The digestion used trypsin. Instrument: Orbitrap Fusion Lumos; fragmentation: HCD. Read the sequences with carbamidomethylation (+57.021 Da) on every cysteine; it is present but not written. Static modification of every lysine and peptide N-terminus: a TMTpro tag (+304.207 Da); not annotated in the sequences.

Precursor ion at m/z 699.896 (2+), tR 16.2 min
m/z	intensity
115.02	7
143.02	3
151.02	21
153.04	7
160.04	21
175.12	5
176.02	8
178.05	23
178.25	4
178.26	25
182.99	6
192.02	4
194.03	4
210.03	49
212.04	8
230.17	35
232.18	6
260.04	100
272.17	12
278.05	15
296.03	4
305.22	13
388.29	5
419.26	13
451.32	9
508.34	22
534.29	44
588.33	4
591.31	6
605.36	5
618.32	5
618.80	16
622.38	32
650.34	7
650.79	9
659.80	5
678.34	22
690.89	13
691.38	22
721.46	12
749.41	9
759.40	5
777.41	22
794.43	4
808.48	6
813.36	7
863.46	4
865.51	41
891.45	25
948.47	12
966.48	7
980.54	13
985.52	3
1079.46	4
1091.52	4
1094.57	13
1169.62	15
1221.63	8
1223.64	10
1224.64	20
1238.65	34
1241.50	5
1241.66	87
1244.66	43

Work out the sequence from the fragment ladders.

The precursor appears at m/z 699.896 with charge 2+; its neutral mass is 1397.777 Da.

The y ladder begins at 19.018 (water plus a proton) and is read from the C-terminus:
y1 451.32: +432.30 = K(+304.21)
y2 508.34: +57.02 = G
y3 622.38: +114.04 = N
y4 721.46: +99.08 = V
y5 808.48: +87.02 = S
y6 865.51: +57.03 = G
y7 980.54: +115.03 = D
Spacing between the final y ion and MH+: 418.24 = N with the terminal +304.21

Beginning at a proton (1.007), read the b ions from the N-terminus:
b1 419.26: +418.25 = N with the terminal +304.21
b2 534.29: +115.03 = D
b3 591.31: +57.02 = G
b4 678.34: +87.03 = S
b5 777.41: +99.07 = V
b6 891.45: +114.04 = N
b7 948.47: +57.02 = G
Last b ion to MH+ minus water: 432.30 = K(+304.21)

The peptide comes out as NDGSVNGK, calculated mass 1397.776 Da.

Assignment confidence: 99%
Peak assignments: cleaved tag = 305.22 | b1 = 419.26 | y1 = 451.32 | y2 = 508.34 | b2 = 534.29 | b3 = 591.31 | y3-NH3 = 605.36 | y3 = 622.38 | a4 = 650.34 | b4 = 678.34 | prec-H2O^2+ = 690.89 | prec-NH3^2+ = 691.38 | y4 = 721.46 | a5 = 749.41 | b5-H2O = 759.40 | b5 = 777.41 | y5 = 808.48 | a6 = 863.46 | y6 = 865.51 | b6 = 891.45 | b7 = 948.47 | y7 = 980.54